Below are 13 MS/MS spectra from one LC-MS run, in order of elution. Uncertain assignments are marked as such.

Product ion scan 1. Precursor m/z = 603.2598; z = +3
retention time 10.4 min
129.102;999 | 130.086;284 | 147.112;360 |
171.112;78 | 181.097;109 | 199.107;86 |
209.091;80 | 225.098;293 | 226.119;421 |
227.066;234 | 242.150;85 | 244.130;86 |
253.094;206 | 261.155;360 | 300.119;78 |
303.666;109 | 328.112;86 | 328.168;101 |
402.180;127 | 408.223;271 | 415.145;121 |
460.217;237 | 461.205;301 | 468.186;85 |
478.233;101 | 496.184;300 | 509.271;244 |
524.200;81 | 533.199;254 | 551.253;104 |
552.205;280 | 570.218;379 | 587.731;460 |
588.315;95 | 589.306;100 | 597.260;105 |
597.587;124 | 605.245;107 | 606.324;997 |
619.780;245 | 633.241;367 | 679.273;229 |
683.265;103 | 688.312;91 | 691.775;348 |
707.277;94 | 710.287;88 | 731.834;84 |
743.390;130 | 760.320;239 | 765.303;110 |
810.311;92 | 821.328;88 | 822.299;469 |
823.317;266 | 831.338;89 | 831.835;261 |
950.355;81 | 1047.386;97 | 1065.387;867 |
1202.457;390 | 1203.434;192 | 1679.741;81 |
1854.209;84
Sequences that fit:
1) [Formyl]-TDTSHHDQDHPTFNK [90%]
Elemental formula: C75H106N24O29
Explained intensity: 69%
Cleavages seen: 12 of 14
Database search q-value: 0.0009
From protein: Alpha-1-antitrypsin (SERPINA1, P01009)
Labelled peaks:
y1-H2O 129.102
y1-NH3 130.086
y1 147.112
internal-PT-CO 171.112
internal-PT-H2O 181.097
internal-PT 199.107
internal-SH 225.098
b2-H2O 227.066
y2-NH3 244.130
internal-HD 253.094
y2 261.155
y5++ 303.666
b3-H2O 328.112
y3 408.223
b4-H2O 415.145
internal-PTFN 460.217
y4 509.271
b9-H2O++ 524.200
b9++ 533.199
y9++ 551.253
b5-H2O 552.205
b5 570.218
y5-H2O 588.315
y5-NH3 589.306
precursor-H2O+++ 597.260
precursor-NH3+++ 597.587
y5 606.324
y10++ 619.780
y11++ 688.312
b12-H2O++ 691.775
b6 707.277
y12++ 731.834
y6 743.390
b13-H2O++ 765.303
b7 822.299
b14++ 831.338
b8 950.355
b9-H2O 1047.386
b9 1065.387
b10 1202.457

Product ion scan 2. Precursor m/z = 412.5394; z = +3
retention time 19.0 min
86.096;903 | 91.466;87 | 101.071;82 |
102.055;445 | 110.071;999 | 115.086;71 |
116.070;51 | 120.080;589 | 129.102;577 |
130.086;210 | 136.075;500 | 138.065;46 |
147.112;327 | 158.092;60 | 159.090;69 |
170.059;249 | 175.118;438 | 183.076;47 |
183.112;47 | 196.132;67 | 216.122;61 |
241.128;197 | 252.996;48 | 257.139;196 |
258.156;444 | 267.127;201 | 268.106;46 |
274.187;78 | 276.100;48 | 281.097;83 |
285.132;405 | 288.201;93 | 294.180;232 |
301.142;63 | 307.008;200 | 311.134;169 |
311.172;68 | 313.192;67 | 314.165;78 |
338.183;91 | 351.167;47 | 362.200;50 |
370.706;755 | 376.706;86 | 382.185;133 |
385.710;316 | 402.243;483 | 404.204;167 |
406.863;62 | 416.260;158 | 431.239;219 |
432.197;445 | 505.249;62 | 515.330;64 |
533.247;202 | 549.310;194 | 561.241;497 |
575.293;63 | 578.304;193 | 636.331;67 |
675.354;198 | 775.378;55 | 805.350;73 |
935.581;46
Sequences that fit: no peptide assigned

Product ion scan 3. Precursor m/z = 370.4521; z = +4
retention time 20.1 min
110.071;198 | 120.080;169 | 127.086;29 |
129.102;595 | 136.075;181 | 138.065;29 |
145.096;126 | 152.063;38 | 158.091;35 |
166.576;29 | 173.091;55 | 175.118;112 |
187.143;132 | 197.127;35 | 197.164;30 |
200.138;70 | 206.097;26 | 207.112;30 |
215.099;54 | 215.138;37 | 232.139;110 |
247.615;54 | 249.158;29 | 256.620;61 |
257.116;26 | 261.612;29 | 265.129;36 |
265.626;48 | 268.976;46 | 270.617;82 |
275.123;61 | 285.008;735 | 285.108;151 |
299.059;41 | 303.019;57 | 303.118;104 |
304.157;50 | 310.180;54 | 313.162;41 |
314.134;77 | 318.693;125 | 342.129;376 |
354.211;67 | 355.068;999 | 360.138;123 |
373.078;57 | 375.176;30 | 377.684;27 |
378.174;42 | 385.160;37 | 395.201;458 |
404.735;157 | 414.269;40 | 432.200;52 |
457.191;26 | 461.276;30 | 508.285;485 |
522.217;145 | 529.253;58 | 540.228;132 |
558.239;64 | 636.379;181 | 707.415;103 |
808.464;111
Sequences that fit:
1) [Formyl]-HHGPTITAKLYGR [80%]
2) anything else [20%]
Labelled peaks:
Imm-H 110.071
Imm-Y 136.075
a1 138.065
internal-TA-CO 145.096
b2++ 152.063
y1-NH3 158.091
internal-TA 173.091
y1 175.118
internal-TI-CO 187.143
internal-TI-H2O 197.127
internal-AK 200.138
internal-TI 215.138
y2 232.139
b5-H2O++ 270.617
a2 275.123
b2-H2O 285.108
b2 303.118
y5-NH3++ 310.180
y5++ 318.693
b3-H2O 342.129
y6++ 354.211
b3 360.138
b7-H2O++ 377.684
y3-NH3 378.174
y3 395.201
y7++ 404.735
internal-ITAK 414.269
b4 457.191
y8++ 461.276
y4 508.285
b5-H2O 540.228
b5 558.239
y5 636.379
y6 707.415
y7 808.464

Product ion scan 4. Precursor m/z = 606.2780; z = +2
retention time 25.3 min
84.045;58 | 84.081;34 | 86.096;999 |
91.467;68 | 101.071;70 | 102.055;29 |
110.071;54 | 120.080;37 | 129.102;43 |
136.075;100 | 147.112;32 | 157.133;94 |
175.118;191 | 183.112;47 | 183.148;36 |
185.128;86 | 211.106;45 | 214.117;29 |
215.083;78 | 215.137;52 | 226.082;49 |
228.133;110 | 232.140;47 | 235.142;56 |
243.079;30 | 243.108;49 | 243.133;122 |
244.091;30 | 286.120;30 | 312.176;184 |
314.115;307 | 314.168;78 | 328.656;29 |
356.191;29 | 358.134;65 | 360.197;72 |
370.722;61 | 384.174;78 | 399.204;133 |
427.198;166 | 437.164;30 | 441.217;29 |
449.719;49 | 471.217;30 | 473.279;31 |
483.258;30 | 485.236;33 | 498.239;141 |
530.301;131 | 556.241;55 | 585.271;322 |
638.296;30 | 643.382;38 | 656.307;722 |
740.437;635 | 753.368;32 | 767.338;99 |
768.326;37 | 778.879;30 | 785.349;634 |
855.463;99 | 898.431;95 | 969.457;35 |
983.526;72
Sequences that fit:
1) C[Pyro-carbamidomethyl]VALEASGEHR [75%]
2) anything else [25%]
Labelled peaks:
Imm-E-H2O 84.045
Imm-L/I 86.096
Imm-E 102.055
Imm-H 110.071
internal-AL-CO 157.133
y1 175.118
internal-AL 185.128
a2 215.083
internal-LE-CO 215.137
b2 243.079
internal-LE 243.133
a3 286.120
y2 312.176
b3 314.115
internal-ALE 314.168
y6++ 328.656
y7-H2O++ 384.174
a4 399.204
b4 427.198
y3 441.217
y8++ 449.719
y9++ 485.236
y4 498.239
b5 556.241
y5 585.271
y6-H2O 638.296
y6 656.307
y7-H2O 767.338
y7-NH3 768.326
y7 785.349
y8 898.431

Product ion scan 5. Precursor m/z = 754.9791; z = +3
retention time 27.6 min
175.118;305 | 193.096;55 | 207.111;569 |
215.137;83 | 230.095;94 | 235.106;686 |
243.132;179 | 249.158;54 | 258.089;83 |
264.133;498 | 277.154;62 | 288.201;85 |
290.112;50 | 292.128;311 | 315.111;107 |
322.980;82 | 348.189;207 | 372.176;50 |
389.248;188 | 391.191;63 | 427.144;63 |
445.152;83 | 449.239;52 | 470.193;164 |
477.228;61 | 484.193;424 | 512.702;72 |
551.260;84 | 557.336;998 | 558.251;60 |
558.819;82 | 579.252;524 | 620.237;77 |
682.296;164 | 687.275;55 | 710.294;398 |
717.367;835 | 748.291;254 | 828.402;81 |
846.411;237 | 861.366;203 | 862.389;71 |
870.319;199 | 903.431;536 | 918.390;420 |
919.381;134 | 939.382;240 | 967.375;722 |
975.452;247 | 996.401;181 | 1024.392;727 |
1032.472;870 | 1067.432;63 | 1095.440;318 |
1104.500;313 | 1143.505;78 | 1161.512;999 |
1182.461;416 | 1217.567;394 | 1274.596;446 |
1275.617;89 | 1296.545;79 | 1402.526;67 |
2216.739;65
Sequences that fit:
1) KEDSC[Carbamidomethyl]QLGYSAGPC[Carbamidomethyl]MGMTS[Formyl]R [45%]
2) KEDSC[Carbamidomethyl]QLGYSAGPC[Carbamidomethyl]MGMT[Formyl]SR [40%]
Localization is not certain.
From protein: Protein AMBP (AMBP, P02760)
Labelled peaks (first sequence):
y1 175.118
internal-GPC[Carbamidomethyl] 315.111
y3 391.191
y7-NH3++ 427.144
y8++ 484.193
y9++ 512.702
y5 579.252
b5 620.237
y6 710.294
b6 748.291
b7 861.366
y7 870.319
b8 918.390
y8 967.375
y9 1024.392
y10 1095.440
y11 1182.461
b12 1296.545
y13 1402.526

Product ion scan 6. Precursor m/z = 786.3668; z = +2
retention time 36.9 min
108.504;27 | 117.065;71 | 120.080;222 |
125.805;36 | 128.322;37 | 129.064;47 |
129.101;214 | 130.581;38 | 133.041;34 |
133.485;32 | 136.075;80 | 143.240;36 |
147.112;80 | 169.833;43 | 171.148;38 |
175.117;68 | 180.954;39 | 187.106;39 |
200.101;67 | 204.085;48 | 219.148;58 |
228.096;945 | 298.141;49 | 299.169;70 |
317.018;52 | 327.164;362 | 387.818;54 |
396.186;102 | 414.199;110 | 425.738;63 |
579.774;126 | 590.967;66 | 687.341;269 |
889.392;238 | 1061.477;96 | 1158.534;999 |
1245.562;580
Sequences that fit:
1) [Formyl]-AQVSPTASDMLHMR [90%]
Elemental formula: C64H106N20O22S2
Explained intensity: 74%
Cleavages seen: 7 of 13
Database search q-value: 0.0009
From protein: Peptidase inhibitor 16 (PI16, Q6UXB8)
Labelled peaks:
y1 175.117
internal-VS 187.106
a2 200.101
b2 228.096
a3 299.169
b3 327.164
b4-H2O 396.186
b4 414.199
y10++ 579.774
y5 687.341
y7 889.392
y9 1061.477
y10 1158.534
y11 1245.562

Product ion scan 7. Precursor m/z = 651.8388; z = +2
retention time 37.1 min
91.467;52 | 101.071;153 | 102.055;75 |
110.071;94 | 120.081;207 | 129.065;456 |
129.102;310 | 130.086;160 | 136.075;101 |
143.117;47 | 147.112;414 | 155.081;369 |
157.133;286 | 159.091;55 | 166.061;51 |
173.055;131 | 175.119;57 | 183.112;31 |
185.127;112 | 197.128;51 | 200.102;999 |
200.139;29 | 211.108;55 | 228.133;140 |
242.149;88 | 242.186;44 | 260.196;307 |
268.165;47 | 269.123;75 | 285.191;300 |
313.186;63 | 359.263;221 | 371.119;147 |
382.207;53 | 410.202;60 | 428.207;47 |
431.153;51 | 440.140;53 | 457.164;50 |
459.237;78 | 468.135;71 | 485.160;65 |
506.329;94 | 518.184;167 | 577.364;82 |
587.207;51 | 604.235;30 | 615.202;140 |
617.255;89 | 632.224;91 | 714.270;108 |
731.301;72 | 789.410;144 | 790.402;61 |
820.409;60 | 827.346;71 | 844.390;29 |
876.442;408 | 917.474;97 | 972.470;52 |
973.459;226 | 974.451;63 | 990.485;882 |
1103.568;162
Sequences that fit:
1) AGALNSN[Ammonia-loss]DAFVLK [75%]
2) anything else [25%]
Labelled peaks:
a2 101.071
Imm-F 120.081
b2 129.065
y1-H2O 129.102
y1-NH3 130.086
y1 147.112
internal-AL-CO 157.133
internal-AL 185.127
b3 200.102
internal-LN-CO 200.139
internal-LN 228.133
internal-GAL 242.149
y2-H2O 242.186
y2 260.196
a4 285.191
b4 313.186
y3 359.263
internal-SN[Ammonia-loss]DA 371.119
b5-NH3 410.202
internal-N[Ammonia-loss]DAF 431.153
y4 506.329
y5 577.364
y7 789.410
y8 876.442
y9-H2O 972.470
y9-NH3 973.459
y9 990.485
y10 1103.568

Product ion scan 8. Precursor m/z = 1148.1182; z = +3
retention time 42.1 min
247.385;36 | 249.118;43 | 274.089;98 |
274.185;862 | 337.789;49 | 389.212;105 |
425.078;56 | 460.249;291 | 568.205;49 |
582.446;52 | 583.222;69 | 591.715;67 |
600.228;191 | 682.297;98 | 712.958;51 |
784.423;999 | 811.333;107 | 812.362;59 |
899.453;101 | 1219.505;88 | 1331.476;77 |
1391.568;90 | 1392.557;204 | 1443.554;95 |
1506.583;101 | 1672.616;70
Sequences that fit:
1) DGLC[Carbamidomethyl]HVEC[Carbamidomethyl]NNMLNDFDDGDC[Carbamidomethyl]C[Carbamidomethyl]DPQVADVR via the M+2 peak [85%]
2) anything else [15%]
Elemental formula: C135H206N42O54S5
Explained intensity: 81%
Cleavages seen: 14 of 28
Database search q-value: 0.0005
From protein: Pappalysin-2 (PAPPA2, Q9BXP8)
Labelled peaks:
y2 274.185
y3 389.212
y4 460.249
b5 583.222
b10-NH3++ 591.715
b10++ 600.228
b6 682.297
y7 784.423
b7 811.333
y8 899.453
y10 1219.505
y12 1391.568
b12 1443.554
y13 1506.583
b14 1672.616

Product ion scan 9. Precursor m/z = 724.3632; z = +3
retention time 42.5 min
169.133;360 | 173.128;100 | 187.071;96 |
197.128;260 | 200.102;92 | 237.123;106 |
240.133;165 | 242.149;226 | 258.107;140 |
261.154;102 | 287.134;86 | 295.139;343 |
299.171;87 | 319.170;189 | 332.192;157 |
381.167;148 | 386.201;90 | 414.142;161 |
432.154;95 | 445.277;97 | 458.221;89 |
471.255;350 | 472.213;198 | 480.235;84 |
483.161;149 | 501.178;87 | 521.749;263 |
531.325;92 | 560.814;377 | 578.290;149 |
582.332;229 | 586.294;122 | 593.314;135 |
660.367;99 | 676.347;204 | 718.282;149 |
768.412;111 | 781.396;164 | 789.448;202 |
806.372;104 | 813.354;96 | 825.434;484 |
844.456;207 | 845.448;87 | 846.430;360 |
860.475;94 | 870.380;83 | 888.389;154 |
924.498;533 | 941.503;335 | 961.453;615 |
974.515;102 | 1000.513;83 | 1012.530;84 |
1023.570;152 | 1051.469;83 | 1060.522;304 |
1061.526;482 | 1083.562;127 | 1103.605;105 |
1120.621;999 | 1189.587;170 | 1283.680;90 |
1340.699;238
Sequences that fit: no peptide assigned

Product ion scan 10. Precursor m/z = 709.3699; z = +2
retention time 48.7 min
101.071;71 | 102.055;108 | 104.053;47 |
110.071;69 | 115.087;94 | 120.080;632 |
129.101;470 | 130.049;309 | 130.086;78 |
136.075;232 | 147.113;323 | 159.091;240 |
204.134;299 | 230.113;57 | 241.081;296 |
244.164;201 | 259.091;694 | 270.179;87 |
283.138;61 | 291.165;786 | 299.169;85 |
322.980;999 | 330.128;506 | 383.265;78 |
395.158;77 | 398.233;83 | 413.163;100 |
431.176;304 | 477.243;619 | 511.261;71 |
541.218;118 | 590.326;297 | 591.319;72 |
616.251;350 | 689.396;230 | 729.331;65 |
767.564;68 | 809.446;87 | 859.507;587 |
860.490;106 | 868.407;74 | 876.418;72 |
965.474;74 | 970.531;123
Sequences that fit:
1) [Formyl]-TEATQGLVLWSGK [90%]
Elemental formula: C63H100N16O21
Explained intensity: 70%
Cleavages seen: 12 of 12
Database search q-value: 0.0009
From protein: Agrin (AGRN, O00468)
Labelled peaks:
Imm-Q 101.071
a1 102.055
y1-H2O 129.101
b1 130.049
y1-NH3 130.086
y1 147.113
Imm-W 159.091
y2 204.134
internal-TQ 230.113
b2-H2O 241.081
b2 259.091
internal-GLV 270.179
y3 291.165
internal-QGL 299.169
b3 330.128
internal-GLVL 383.265
b4-H2O 413.163
b4 431.176
y4 477.243
b5-H2O 541.218
y5 590.326
b6 616.251
y6 689.396
b7 729.331
y8 859.507
y9-NH3 970.531

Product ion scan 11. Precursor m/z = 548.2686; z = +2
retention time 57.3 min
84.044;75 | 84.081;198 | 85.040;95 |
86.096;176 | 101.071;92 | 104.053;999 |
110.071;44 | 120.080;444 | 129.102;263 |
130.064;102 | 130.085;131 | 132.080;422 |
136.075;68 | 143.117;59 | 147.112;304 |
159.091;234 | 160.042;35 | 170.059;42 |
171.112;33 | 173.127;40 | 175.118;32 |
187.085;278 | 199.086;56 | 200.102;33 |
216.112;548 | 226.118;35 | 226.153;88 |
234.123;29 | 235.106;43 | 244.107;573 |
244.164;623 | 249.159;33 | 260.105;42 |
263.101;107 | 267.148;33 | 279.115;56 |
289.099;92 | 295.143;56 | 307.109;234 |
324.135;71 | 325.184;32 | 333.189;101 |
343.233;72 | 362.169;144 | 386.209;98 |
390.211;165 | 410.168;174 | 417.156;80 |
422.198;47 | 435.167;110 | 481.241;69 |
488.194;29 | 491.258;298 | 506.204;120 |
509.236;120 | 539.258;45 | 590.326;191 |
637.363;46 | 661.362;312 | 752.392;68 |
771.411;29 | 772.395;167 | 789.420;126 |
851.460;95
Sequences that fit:
1) [Formyl]-FMQAVTGWK [60%]
2) anything else [40%]
Labelled peaks:
Imm-Q-NH3 84.044
Imm-K-NH3 84.081
Imm-Q 101.071
Imm-M 104.053
Imm-F 120.080
y1-H2O 129.102
y1-NH3 130.085
internal-AV-CO 143.117
y1 147.112
Imm-W 159.091
internal-AV 171.112
internal-QA 200.102
internal-GW-CO 216.112
internal-GW 244.107
internal-MQ 260.105
a2 279.115
b2-H2O 289.099
b2 307.109
y2 333.189
y7-H2O++ 386.209
y3 390.211
b3-H2O 417.156
b3 435.167
b4-H2O 488.194
y4 491.258
b4 506.204
precursor-H2O++ 539.258
y5 590.326
y6 661.362
y7-H2O 771.411
y7-NH3 772.395
y7 789.420

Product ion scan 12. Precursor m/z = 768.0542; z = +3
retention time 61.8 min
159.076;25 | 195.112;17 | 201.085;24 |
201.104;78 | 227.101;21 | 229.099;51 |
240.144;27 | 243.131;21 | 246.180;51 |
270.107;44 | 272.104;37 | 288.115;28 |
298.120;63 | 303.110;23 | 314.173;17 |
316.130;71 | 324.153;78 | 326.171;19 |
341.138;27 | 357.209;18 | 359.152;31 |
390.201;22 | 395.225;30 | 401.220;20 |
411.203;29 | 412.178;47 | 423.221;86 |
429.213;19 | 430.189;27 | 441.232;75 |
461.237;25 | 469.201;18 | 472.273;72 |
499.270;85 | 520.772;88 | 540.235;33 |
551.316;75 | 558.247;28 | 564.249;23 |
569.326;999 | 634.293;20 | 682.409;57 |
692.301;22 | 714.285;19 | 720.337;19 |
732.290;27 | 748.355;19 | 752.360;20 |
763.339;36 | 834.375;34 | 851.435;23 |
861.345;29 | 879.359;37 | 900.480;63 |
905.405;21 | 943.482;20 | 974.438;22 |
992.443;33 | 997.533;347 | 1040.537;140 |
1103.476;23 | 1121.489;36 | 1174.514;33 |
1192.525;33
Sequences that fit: unidentified

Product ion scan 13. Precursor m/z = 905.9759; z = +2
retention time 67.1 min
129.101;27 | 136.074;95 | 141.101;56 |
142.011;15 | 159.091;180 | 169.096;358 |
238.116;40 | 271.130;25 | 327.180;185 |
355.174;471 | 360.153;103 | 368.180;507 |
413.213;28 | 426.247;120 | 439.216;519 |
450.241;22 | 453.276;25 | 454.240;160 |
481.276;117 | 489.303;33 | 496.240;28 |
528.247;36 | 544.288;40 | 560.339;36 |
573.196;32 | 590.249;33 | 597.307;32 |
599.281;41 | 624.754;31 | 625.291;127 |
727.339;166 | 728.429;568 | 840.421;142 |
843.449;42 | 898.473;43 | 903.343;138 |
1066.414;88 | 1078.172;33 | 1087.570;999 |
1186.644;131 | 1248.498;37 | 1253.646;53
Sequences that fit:
1) [Formyl]-EIPAWVPFDPAAQITK [90%]
Elemental formula: C86H127N19O24
Explained intensity: 76%
Cleavages seen: 9 of 15
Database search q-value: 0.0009
From protein: Zinc-alpha-2-glycoprotein (AZGP1, P25311)
Labelled peaks:
y1-H2O 129.101
internal-PA-CO 141.101
Imm-W 159.091
internal-PA 169.096
b2 271.130
internal-PAW 355.174
internal-PFD 360.153
b3 368.180
b4 439.216
internal-PAWV 454.240
internal-PAAQI 481.276
y4 489.303
y10++ 544.288
y5 560.339
internal-PFDPAA 599.281
b5 625.291
y7 728.429
y8 843.449
y10 1087.570
y11 1186.644

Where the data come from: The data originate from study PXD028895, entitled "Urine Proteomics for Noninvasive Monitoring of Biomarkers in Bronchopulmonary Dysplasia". Species: Homo sapiens. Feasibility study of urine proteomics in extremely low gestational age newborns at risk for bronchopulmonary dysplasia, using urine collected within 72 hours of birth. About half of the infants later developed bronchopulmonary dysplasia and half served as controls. Sample conditions: material: urine; time: within 72 hours of birth; extract: MStern Blotting tryptic digest. Digestion of the proteins employed trypsin. Mass spectrometer Q Exactive, fragmentation HCD.